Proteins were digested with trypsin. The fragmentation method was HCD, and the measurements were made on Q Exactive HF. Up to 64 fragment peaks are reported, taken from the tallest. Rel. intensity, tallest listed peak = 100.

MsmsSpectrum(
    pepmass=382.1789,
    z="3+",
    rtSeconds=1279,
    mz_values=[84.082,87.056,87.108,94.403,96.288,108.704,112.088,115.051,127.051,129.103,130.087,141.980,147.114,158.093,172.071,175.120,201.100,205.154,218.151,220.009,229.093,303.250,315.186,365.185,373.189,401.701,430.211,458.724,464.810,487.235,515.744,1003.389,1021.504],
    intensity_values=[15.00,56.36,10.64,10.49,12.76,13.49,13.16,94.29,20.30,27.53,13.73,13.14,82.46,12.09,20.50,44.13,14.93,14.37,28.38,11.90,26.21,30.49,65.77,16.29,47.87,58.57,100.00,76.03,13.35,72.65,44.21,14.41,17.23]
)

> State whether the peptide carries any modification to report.
No reportable modification.

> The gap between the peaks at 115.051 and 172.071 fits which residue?
Observed difference: 57.020. Matching residue: glycine (G). Residue mass: 57.021.

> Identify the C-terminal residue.
R, that is, arginine.

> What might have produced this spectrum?
GGGGGGGGGGGGRER
Certainty: 99%
Could also be: none close

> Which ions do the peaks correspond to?
y1 175.12; y8++ 373.19; y9++ 401.70; y10++ 430.21; y11++ 458.72; y12++ 487.24; y13++ 515.74; b2 115.05; b3 172.07; b4 229.09; y1-NH3 158.09; a2 87.06; a4 201.10; immonium R-NH3 112.09

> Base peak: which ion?
m/z 430.211, ion y10++, the last 10 residues (GGGGGGGRER), charge 2+.

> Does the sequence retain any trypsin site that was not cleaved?
1, C-terminal to R13.